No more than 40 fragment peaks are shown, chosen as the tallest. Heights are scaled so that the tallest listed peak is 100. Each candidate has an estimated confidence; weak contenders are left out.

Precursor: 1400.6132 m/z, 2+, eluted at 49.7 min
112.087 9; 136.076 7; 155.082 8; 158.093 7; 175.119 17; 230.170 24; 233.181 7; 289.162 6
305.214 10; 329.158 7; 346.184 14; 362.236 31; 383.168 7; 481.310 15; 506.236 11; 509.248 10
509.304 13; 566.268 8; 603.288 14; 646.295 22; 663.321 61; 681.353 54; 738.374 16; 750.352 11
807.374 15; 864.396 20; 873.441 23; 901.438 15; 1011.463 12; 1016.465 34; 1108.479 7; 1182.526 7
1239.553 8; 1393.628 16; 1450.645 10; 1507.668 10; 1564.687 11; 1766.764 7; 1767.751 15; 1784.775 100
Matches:
1) [TMTpro]-GFGDGYN[Deamidated]GYGGGPGGGNFGGSPGYGGGR (99%)
Mods: a TMTpro tag on the N-terminus and deamidation on N7
Precursor mass error: -4.1 ppm
Backbone bonds with an ion: 22 of 27
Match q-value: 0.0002
From protein: Heterogeneous nuclear ribonucleoproteins A2/B1 (HNRNPA2B1, P22626)
Ion assignments: {"y21": 1784.775, "y7": 663.321, "b4": 681.353, "b7": 1016.465, "b1": 362.236, "a6": 873.441, "y7-NH3": 646.295, "y10": 864.396, "y1": 175.119, "b5": 738.374, "y16": 1393.628, "y21-NH3": 1767.751, "y9": 807.374, "a2": 481.310, "b6": 901.438, "y4": 346.184, "b2": 509.304, "y11": 1011.463, "y19": 1564.687, "y8": 750.352, "y17": 1450.645, "y5": 509.248, "y18": 1507.668, "cleaved tag": 305.214, "imm R-NH3": 112.087, "y6": 566.268, "internal GP": 155.082, "y14": 1239.553, "y13": 1182.526, "y12-NH3": 1108.479, "y21-H2O": 1766.764, "imm Y": 136.076, "y1-NH3": 158.093, "y4-NH3": 329.158, "internal PGGGN": 383.168, "y3": 289.162}

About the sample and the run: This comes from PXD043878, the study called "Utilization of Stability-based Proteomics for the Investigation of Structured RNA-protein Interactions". The sample under study is from Homo sapiens. Cleaved with trypsin. The fragmentation method was HCD, and the measurements were made on Orbitrap Exploris 480.